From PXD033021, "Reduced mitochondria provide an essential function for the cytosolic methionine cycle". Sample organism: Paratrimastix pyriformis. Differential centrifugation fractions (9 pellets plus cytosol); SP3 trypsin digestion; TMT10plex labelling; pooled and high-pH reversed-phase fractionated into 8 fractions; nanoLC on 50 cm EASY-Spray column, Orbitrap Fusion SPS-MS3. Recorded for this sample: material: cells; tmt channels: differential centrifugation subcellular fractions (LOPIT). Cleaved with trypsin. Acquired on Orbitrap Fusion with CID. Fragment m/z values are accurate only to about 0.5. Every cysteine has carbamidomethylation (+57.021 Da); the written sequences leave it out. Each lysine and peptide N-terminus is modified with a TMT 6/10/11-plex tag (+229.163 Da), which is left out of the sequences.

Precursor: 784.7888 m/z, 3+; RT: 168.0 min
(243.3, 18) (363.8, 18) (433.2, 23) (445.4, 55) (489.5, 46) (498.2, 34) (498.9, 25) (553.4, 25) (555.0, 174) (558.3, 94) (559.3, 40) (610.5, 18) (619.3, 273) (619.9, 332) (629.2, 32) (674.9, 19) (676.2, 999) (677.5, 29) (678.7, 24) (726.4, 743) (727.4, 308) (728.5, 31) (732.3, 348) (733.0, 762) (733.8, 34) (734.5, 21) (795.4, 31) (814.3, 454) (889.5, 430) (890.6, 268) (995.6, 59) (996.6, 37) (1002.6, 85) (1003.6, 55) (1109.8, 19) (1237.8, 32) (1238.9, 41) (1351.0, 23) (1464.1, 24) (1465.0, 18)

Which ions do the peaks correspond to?
y5 (558.3) | y6 (629.2) | y7 (726.4) | y8 (889.5) | y8++ (445.4) | y9 (1002.6) | b3 (553.4) | b6 (795.4) | b8 (995.6) | b9++ (555.0) | b10 (1237.8) | b10++ (619.3) | b11 (1351.0) | b11++ (676.2) | b12 (1464.1) | b12++ (732.3) | b13++ (814.3) | y5 isotope (559.3) | y7 isotope (727.4) | y8 isotope (890.6) | b8 isotope (996.6) | y9 isotope (1003.6) | b12 isotope (1465.0)

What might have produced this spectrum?
PLLGGQSLLELIYPAPTANR
Match probability: 99%
Alternatives: none in contention

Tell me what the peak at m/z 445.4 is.
m/z 445.4 is identified as y8++, representing the last 8 residues (YPAPTANR), charge 2+.

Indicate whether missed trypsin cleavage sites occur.
Missed sites: 0.

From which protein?
Narbonolide/10-deoxymethynolide synthase PikA1 (PAPYR_8948, A0ABQ8U9J5), residues 8507 to 8526.

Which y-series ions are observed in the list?
y5, y6, y7, y8 and y9.